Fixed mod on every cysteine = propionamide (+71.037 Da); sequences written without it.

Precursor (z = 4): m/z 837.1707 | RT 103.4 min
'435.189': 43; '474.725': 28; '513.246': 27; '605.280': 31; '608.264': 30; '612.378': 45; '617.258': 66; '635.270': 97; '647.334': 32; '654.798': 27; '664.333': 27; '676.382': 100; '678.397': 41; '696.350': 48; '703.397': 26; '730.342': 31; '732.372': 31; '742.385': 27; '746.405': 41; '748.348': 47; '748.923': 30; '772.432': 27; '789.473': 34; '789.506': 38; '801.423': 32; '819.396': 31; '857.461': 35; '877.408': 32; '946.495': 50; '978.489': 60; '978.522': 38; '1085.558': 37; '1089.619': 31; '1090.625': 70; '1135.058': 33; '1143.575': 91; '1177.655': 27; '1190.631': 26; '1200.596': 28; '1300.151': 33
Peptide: TAFDEAIAELDTLNEESYKDSTLIM(+15.99)QLLR
Assignment confidence: 0.90
Alternative assignments: nothing close
Modified residues: oxidation on M25
Chemical formula: C145H233N35O53S
Calculated mass: 3344.6334 Da
Error: +6.1 ppm
Share of listed intensity explained: 44%
From protein: 14-3-3 protein beta/alpha (YWHAB, P31946)
Location: 196-224
Taxon: Homo sapiens
Residues the ladder does not order: T1-D4, E5-A6, E9-D11, T12-L13, N14-S17, Y18-D20, S21-L23, M25-R29
Marked peaks: {"435.189": "b4", "617.258": "b6-18", "635.270": "b6", "676.382": "y5", "730.342": "b7-18", "748.348": "b7", "748.923": "y12^2", "772.432": "y6-17", "789.473": "y6", "819.396": "b8", "946.495": "y16-64^2", "978.489": "y16^2", "1085.558": "y18^2", "1090.625": "y9"}

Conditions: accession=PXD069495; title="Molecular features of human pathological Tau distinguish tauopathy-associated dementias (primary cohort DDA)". The sample was sourced from Homo sapiens. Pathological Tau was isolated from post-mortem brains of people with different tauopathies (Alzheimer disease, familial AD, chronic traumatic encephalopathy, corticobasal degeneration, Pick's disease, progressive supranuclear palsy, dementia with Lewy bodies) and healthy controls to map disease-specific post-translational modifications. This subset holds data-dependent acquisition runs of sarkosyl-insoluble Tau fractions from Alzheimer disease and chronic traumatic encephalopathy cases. Sample details: material: cerebral cortex; clinical group: Alzheimer disease; extract: sarkosyl-insoluble fraction. enzyme=trypsin. Recorded on timsTOF Pro.